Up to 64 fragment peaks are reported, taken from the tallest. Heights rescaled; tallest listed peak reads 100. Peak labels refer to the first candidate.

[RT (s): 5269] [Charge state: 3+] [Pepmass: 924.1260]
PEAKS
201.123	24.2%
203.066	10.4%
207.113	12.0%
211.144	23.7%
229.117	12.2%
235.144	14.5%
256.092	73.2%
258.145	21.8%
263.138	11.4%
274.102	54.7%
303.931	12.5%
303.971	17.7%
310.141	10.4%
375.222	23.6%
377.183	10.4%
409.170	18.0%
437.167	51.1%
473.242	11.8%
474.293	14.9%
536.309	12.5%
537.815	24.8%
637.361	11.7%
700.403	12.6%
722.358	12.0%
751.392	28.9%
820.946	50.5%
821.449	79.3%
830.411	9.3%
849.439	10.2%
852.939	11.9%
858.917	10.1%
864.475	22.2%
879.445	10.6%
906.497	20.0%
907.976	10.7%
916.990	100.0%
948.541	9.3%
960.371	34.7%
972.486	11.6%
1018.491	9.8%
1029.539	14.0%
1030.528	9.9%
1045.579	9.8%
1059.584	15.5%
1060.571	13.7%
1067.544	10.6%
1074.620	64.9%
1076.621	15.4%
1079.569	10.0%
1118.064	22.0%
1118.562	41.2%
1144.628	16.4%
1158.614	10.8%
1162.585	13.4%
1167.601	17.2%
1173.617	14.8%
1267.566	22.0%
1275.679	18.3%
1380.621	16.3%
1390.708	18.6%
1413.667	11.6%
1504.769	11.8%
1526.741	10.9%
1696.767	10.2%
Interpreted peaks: internal VT (201.123); b2 (203.066); internal PI (211.144); internal ID (229.117); internal YV-CO (235.144); b3-H2O (256.092); y2-H2O (258.145); internal YV (263.138); b3 (274.102); y3 (375.222); internal NYV (377.183); a4 (409.170); b4 (437.167); y4 (474.293); internal PPIID (536.309); y9^2 (537.815); y5 (637.361); internal PIINYV (700.403); y6 (751.392); y7 (864.475); b8 (960.371); y19^2 (1067.544); y9 (1074.620); y20^2 (1118.064); y20^2 isotope (1118.562); y10-NH3 (1144.628); y21-H2O^2 (1158.614); y21^2 (1167.601); b11 (1267.566); y12 (1275.679); b12 (1380.621); y13 (1390.708); b16 (1696.767)
Best match: DSAYVTWDPPIIDGGSPIINYVVEK and a sodium ion in place of a proton (+21.982 Da), position not fixed by the fragments
Confidence: strong, 90%
Protein match: Titin (Ttn, A2ASS6)
Precursor neutral mass: 2769.356 Da

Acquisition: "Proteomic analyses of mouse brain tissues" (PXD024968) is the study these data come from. Sample origin: Mus musculus. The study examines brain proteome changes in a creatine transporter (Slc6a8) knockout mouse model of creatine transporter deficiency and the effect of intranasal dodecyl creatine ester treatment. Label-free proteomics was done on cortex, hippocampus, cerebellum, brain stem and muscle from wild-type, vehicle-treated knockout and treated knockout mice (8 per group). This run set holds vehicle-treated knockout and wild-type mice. The protease here was trypsin. Instrument: Q Exactive HF, HCD.